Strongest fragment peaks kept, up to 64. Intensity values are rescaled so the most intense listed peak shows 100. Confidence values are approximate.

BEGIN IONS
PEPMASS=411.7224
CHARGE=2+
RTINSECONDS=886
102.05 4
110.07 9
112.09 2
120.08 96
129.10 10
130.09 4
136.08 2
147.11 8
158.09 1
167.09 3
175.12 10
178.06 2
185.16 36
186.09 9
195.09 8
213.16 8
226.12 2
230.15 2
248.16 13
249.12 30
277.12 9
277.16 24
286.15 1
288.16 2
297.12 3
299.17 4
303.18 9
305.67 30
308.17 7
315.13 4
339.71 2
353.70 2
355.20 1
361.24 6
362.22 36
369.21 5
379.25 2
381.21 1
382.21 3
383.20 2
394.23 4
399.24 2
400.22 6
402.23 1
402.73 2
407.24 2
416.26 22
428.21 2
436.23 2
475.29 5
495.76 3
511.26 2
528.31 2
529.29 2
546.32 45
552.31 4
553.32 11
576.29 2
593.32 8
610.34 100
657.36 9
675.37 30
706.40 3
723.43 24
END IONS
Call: FEANLTK - high
PTMs: none
Elemental formula: C37H59N9O12
Calculated monoisotopic mass: 821.4283 Da
Precursor mass error: +2.3 ppm
Backbone bonds with an ion: 6 of 6
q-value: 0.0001
From protein: ATP synthase epsilon chain (atpC, B2UNX3)
Taxon: Akkermansia muciniphila
Order taken from the database: none
Peak annotations:
147.11: y1
248.16: y2
361.24: y3
475.29: y4
546.32: y5
675.37: y6
277.12: b2
129.10: y1-H2O
130.09: y1-NH3
230.15: y2-H2O
528.31: y5-H2O
529.29: y5-NH3
657.36: y6-H2O
249.12: a2
297.12: internal EAN-H2O
299.17: internal ANL
315.13: internal EAN
400.22: internal ANLT
428.21: internal EANL
102.05: imm. E
120.08: imm. F

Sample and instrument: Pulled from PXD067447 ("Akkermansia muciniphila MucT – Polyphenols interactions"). Biological source: Akkermansia muciniphila ATCC BAA-835. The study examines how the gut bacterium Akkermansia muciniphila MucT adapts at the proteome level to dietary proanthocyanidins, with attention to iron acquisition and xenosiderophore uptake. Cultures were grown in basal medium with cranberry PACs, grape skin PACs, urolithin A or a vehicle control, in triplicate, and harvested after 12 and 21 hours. Recorded for this sample: strain: MucT (ATCC BAA-835); material: cells; medium: basal medium; treatment: vehicle control; time: 21 h. Protease for the digest: trypsin. Setup: Orbitrap Exploris 480, HCD.